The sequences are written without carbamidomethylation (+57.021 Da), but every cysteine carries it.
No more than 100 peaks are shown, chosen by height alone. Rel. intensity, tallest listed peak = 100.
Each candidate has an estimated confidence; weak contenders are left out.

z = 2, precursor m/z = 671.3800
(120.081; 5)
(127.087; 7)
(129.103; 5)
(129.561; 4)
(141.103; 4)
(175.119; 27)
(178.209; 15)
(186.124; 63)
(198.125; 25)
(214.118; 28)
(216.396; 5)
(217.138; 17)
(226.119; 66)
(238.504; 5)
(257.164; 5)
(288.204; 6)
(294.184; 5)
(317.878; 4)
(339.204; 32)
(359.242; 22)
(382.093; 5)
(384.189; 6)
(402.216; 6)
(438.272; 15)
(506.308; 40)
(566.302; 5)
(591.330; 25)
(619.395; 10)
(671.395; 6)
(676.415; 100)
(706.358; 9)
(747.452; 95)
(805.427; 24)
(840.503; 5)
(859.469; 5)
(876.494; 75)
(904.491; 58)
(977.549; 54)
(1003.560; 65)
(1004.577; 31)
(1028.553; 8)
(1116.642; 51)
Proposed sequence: GLPAFTDIPAALR
Chance of being right: 0.90
PTMs: none
Error: +0.2 ppm
Matched intensity: 15%
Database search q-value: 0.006
Order not shown by the fragments: G1-A4, F5-A10
Fragment annotation: y_9 1003.560 | b_4 339.204 | y_1 175.119 | y_3 359.242 | y_2 288.204 | immonium F 120.081

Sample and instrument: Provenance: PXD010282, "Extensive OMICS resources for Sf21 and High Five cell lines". Species listed for the study: Spodoptera frugiperda and Trichoplusia ni. Experimental condition: strain: High Five; material: cells; extract: tryptic peptides, high pH reversed-phase prefractionated; method: MaxQuant Andromeda peak list, HCD FTMS. Cleaved with trypsin. Fragments with a clear isotope pattern were recalculated as singly charged ions.